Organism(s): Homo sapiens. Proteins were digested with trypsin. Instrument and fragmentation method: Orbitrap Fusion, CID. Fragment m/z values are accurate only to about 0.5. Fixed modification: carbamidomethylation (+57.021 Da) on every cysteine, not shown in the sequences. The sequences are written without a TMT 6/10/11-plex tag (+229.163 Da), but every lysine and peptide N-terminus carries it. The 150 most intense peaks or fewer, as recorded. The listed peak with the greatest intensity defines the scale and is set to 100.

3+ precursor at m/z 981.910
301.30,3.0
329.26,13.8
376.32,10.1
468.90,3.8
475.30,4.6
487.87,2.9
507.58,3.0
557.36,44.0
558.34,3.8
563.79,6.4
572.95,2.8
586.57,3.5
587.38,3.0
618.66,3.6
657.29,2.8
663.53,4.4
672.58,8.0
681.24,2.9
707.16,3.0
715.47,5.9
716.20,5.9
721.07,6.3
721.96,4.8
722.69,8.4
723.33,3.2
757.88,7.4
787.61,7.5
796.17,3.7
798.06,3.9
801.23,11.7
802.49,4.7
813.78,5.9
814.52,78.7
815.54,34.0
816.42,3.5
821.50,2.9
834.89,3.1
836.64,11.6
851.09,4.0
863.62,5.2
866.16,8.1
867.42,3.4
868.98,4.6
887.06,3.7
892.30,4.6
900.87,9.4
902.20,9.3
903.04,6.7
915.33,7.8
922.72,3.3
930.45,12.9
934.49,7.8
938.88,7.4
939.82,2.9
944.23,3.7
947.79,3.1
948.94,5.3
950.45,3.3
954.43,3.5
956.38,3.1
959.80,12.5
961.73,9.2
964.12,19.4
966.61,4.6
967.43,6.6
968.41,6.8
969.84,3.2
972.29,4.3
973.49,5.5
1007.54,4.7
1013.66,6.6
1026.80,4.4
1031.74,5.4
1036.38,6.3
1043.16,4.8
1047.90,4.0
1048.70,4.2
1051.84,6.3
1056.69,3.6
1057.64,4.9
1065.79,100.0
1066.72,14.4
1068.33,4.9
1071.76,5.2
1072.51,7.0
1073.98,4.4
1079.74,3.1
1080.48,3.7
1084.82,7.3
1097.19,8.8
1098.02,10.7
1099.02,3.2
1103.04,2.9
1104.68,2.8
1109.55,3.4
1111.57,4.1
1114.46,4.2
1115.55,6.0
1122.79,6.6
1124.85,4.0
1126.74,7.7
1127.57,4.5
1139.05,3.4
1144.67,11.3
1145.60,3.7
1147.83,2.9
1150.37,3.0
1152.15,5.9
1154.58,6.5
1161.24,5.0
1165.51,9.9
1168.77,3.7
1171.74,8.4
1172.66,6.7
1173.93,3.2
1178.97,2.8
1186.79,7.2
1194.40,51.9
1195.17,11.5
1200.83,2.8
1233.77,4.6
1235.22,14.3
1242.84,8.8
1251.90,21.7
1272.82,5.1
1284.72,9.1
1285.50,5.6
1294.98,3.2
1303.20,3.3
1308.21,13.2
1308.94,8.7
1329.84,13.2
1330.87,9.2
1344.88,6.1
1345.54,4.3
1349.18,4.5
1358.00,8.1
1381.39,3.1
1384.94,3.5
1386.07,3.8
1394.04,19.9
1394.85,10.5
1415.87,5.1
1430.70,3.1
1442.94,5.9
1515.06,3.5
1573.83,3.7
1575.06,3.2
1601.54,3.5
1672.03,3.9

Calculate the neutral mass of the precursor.
Taking the proton mass 1.00728 off the m/z and then multiplying by 3 gives 2942.708 Da.

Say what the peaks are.
301.30 (a1); 329.26 (b1); 376.32 (y1); 475.30 (y2); 557.36 (b3); 558.34 (b3 13C); 672.58 (b12²⁺); 715.47 (b5); 801.23 (y12²⁺); 802.49 (b6); 814.52 (y6); 815.54 (y6 13C); 836.64 (y13²⁺); 900.87 (y14²⁺); 930.45 (b8); 1043.16 (y17²⁺); 1065.79 (b18²⁺); 1144.67 (b10); 1145.60 (b10 13C); 1165.51 (y20²⁺); 1171.74 (y7); 1172.66 (y7 13C); 1194.40 (y21²⁺); 1235.22 (b22²⁺); 1242.84 (y8); 1251.90 (y22²⁺); 1284.72 (b23²⁺); 1308.21 (y23²⁺); 1329.84 (y9); 1330.87 (y9 13C); 1430.70 (b13); 1442.94 (y10); 1672.03 (y13)

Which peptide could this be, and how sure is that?
VIDGTSGATLQASALSAKPGGQVK 99%

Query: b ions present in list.
b1, b3, b5, b6, b8, b10, b12, b13, b18, b22 and b23.

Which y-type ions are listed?
y1, y2, y6, y7, y8, y9, y10, y12, y13, y14, y17, y20, y21, y22 and y23.